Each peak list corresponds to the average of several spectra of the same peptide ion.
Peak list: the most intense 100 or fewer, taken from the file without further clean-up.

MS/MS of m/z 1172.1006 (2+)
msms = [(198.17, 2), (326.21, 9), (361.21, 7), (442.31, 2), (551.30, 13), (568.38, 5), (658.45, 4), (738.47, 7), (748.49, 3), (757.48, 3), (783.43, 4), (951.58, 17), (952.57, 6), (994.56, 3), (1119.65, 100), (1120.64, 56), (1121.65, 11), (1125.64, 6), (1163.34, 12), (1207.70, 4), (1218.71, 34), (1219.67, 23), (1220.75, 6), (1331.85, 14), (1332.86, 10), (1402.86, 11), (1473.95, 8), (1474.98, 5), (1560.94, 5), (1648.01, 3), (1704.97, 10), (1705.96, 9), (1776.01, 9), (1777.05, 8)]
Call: QNPEVAGSSAAIVPAPVPPAEGER, probability 99%
Modifications: none
Formula: C101H163N29O35
Calculated mass: 2342.1866 Da
Explained intensity: 91%
Bonds covered: 12 of 23
Order taken from the database: Q1-V5, P14-A15, P16-P18, P19-E21, G22-R24
Peak labels: 361.21 -> y(3), 658.45 -> y(6), 951.58 -> y(9), 1119.65 -> y(11), 1218.71 -> y(12), 1331.85 -> y(13), 1402.86 -> y(14), 1473.95 -> y(15), 1648.01 -> y(17), 1704.97 -> y(18), 1776.01 -> y(19), 568.38 -> b(5), 783.43 -> b(8), 1125.64 -> b(12), 738.47 -> y(7)-NH3, 551.30 -> b(5)-NH3, 994.56 -> b(11)-H2O, 1207.70 -> b(13)-NH3, 1163.34 -> p-H2O 2+, 952.57 -> y(9) isotope, 1120.64 -> y(11) isotope, 1219.67 -> y(12) isotope, 1332.86 -> y(13) isotope, 1474.98 -> y(15) isotope, 1705.96 -> y(18) isotope, 1777.05 -> y(19) isotope

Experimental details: Sample source (organism): Zea mays. Fragmentation by HCD. The fragment scans are low resolution (about ±0.5 m/z).